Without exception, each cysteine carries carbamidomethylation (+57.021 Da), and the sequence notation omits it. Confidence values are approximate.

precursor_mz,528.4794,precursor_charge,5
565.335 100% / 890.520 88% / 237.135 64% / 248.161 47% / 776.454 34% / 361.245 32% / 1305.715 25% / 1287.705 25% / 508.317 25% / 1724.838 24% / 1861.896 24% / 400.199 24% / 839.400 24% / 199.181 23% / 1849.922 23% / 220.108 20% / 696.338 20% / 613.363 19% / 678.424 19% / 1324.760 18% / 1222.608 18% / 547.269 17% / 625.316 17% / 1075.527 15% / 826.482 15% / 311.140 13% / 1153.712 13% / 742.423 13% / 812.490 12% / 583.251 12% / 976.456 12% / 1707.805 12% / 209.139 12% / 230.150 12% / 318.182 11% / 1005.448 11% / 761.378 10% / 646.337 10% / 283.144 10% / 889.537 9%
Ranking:
- VHYFVDKADEKKWEGQIGFITK, fairly high
Modified residues: none
Molecular formula: C124H184N30O34
Theoretical neutral mass: 2637.3591 Da
Error: +0.6 ppm
Share of listed intensity explained: 44%
Cleavages seen: 10 of 21
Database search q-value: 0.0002
Source protein: NADH-cytochrome b5 reductase 2 (MCR1, Q59M70)
Protein's organism: Candida albicans
Measured neutral mass: 2637.361 Da
Ions assigned:
565.335 100% (y5) / 890.520 88% (none) / 237.135 64% (b2) / 248.161 47% (y2) / 776.454 34% (none) / 361.245 32% (y3) / 1305.715 25% (none) / 1287.705 25% (none) / 508.317 25% (y4) / 1724.838 24% (none) / 1861.896 24% (none) / 400.199 24% (b3) / 839.400 24% (none) / 199.181 23% (none) / 1849.922 23% (none) / 220.108 20% (none) / 696.338 20% (none) / 613.363 19% (none) / 678.424 19% (y6) / 1324.760 18% (none) / 1222.608 18% (none) / 547.269 17% (b4) / 625.316 17% (none) / 1075.527 15% (b9) / 826.482 15% (none) / 311.140 13% (internal-YF) / 1153.712 13% (none) / 742.423 13% (none) / 812.490 12% (none) / 583.251 12% (none) / 976.456 12% (none) / 1707.805 12% (none) / 209.139 12% (a2) / 230.150 12% (y2-H2O) / 318.182 11% (internal-IGF) / 1005.448 11% (none) / 761.378 10% (none) / 646.337 10% (b5) / 283.144 10% (internal-YF-CO) / 889.537 9% (none)

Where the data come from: The origin of the sample is Candida albicans. Experimental condition: strain: T0; genotype: wild type; material: cells; medium: YPD; time: exponential phase (OD 1.0-1.5). The protein sample was treated with trypsin for digestion. These spectra were measured on Q Exactive.